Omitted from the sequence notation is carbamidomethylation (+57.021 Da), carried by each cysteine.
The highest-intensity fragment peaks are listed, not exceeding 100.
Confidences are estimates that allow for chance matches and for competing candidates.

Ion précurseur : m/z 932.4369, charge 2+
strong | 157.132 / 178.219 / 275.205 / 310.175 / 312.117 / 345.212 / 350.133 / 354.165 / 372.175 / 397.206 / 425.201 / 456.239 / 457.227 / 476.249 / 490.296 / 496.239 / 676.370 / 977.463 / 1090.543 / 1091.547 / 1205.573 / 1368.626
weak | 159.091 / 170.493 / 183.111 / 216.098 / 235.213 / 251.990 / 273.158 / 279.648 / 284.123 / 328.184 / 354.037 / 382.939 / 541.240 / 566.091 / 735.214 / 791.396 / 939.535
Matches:
1. [Gln->pyro-Glu]-QEALAYDLGEDWSQKK (prob. 0.99)
Chemical formula: C83H122N20O29
Precursor error: -5.0 ppm
Explained intensity: 55%
Bond coverage: 10 of 15
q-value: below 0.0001
Fragment ions:
ion	m/z
immonium W	159.091
internal SQ	216.098
y2	275.205
a3	284.123
b3	312.117
internal AYD	350.133
a4	397.206
b4	425.201
y4	490.296
b5	496.239
y5	676.370
y6	791.396
y8	977.463
y9	1090.543
y10	1205.573
y11	1368.626

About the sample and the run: Sample species: Flavobacterium johnsoniae UW101. The enzyme used for digestion was trypsin. Spectra from Orbitrap Fusion Lumos.